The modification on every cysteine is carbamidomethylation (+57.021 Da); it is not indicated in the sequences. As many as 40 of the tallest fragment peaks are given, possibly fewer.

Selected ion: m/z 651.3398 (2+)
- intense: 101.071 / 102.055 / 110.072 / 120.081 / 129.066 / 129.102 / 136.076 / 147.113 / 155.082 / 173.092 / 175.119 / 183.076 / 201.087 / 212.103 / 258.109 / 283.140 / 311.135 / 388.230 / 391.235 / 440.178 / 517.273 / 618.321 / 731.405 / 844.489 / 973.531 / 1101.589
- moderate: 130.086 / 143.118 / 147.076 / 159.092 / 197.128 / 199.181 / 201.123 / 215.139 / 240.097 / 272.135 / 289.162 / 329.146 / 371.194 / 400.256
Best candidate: EAGAELLTEVNR
Probability correct: 99%
Formula: C54H92N16O21
Monoisotopic mass: 1300.6623 Da
Precursor error: +2.1 ppm
Intensity explained: 68%
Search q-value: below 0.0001
Protein match: Kinesin-like protein KIF7 (KIF7, Q2M1P5)
Location: 603-614
Organism: Homo sapiens
Stretches of unproven order: E1-A2
Marked peaks:
- 175.119: y1
- 289.162: y2
- 388.230: y3
- 517.273: y4
- 618.321: y5
- 731.405: y6
- 844.489: y7
- 973.531: y8
- 1101.589: y10
- 201.087: b2
- 258.109: b3
- 329.146: b4
- 272.135: y2-17
- 183.076: b2-18
- 240.097: b3-18
- 311.135: b4-18
- 440.178: b5-18
- 102.055: a1
- 173.092: a2
- 101.071: int AG-28
- 129.066: int AG
- 197.128: int LT-18
- 215.139: int LT
- 371.194: int GAEL

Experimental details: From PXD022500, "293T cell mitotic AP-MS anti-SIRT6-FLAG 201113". The material is from Homo sapiens. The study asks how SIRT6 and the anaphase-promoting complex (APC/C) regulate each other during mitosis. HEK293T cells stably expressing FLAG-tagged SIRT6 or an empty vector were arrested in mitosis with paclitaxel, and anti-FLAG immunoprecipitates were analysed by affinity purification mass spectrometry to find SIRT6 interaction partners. Sample conditions: strain: HEK293T; material: cells; treatment: paclitaxel (mitotic arrest); time: mitosis; medium: DMEM with 10% fetal bovine serum; extract: anti-FLAG immunoprecipitation, in-gel digest. Proteolysis was carried out with trypsin. The instrument in this experiment was Q Exactive HF; ions were fragmented by HCD.